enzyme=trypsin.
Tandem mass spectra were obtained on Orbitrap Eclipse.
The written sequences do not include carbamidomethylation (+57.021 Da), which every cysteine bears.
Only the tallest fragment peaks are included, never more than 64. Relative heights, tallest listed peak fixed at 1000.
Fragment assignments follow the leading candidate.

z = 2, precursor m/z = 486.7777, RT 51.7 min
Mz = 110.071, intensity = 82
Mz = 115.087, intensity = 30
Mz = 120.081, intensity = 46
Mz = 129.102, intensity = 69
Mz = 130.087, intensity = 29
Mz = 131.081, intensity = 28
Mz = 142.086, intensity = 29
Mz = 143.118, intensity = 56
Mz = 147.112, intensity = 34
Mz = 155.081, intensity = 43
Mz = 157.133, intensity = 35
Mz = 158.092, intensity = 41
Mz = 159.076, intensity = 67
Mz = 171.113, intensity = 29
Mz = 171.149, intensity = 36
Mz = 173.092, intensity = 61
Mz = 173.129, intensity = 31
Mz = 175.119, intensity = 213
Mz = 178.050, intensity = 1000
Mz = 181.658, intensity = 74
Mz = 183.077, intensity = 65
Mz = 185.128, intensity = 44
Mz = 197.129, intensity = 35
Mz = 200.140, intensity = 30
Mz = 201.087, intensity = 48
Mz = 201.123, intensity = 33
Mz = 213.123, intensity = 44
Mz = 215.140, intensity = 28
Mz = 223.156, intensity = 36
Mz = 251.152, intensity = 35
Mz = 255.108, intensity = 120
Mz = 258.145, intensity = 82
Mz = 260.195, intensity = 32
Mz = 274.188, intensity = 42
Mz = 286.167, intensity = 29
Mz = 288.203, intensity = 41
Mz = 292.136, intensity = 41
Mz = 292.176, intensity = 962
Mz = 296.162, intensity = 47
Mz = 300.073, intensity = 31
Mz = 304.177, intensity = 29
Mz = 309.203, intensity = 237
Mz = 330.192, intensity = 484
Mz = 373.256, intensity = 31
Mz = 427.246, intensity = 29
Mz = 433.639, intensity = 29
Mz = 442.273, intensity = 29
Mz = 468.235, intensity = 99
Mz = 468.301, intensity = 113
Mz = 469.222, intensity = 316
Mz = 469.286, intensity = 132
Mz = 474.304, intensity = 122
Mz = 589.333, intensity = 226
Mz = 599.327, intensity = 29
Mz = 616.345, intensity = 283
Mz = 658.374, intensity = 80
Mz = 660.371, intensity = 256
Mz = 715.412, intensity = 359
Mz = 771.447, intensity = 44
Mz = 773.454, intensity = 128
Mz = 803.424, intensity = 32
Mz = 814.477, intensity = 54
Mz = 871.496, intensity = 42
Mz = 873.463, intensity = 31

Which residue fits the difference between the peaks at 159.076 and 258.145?
They sit 99.069 apart, and that matches valine (V) (residue mass 99.068).

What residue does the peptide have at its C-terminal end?
Arginine, R.

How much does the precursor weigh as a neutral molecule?
971.541 Da, calculated as (m/z − 1.00728) × 2.

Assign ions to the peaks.
* 175.119 = y(1)
* 616.345 = y(5)
* 715.412 = y(6)
* 814.477 = y(7)
* 871.496 = y(8)
* 159.076 = b(2)
* 258.145 = b(3)
* 158.092 = y(1)-NH3
* 469.286 = y(4)-H2O
* 427.246 = y(8)-H2O(2+)
* 131.081 = a(2)

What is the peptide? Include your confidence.
TGVVEQLAR, probability 0.98

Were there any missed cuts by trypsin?
None were missed.

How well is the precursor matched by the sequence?
Theoretical m/z 486.7773; mass error +0.9 ppm.

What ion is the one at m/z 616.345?
You are looking at y(5) at m/z 616.345, which corresponds to the last 5 residues (EQLAR), charge 1+.